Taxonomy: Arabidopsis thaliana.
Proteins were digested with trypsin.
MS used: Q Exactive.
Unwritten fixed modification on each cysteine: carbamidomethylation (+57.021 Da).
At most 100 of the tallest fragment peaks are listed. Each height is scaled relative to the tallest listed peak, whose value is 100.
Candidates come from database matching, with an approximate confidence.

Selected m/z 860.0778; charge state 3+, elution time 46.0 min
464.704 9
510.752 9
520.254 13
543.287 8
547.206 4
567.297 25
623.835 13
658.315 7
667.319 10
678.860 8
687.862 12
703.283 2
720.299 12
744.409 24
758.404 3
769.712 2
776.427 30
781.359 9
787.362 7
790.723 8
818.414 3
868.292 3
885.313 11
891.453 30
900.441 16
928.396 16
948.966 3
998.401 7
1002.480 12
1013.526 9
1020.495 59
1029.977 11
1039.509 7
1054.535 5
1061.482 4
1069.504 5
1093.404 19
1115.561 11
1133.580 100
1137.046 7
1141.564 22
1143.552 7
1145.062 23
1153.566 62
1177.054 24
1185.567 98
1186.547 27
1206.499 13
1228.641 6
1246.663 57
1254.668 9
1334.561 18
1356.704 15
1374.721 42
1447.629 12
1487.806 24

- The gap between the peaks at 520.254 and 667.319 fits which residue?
  The spacing of 147.065 matches phenylalanine (F), whose residue mass is 147.068.

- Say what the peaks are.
  776.427 → y7
891.453 → y8
1020.495 → y9
510.752 → y9++
1133.580 → y10
567.297 → y10++
1246.663 → y11
623.835 → y11++
1374.721 → y12
687.862 → y12++
1487.806 → y13
744.409 → y13++
1137.046 → y19++
1185.567 → y20++
520.254 → b5
667.319 → b6
781.359 → b7
928.396 → b8
464.704 → b8++
1002.480 → y9-H2O
1115.561 → y10-H2O
1228.641 → y11-H2O
1356.704 → y12-H2O
678.860 → y12-H2O++
1153.566 → y20-CH4SO++
1177.054 → y20-NH3++
720.299 → internal PDVFNM[+15.9949]

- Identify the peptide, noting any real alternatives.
  AHPDVFNM[+15.9949]M[+31.9898]LQILEDGRLTDSK [very likely]

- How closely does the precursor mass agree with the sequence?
  Computed m/z 860.0807, giving -3.4 ppm error.

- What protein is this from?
  Chaperone protein ClpC1, chloroplastic (CLPC1, Q9FI56), residues 722 to 743; number of other genes with the same peptide: 4.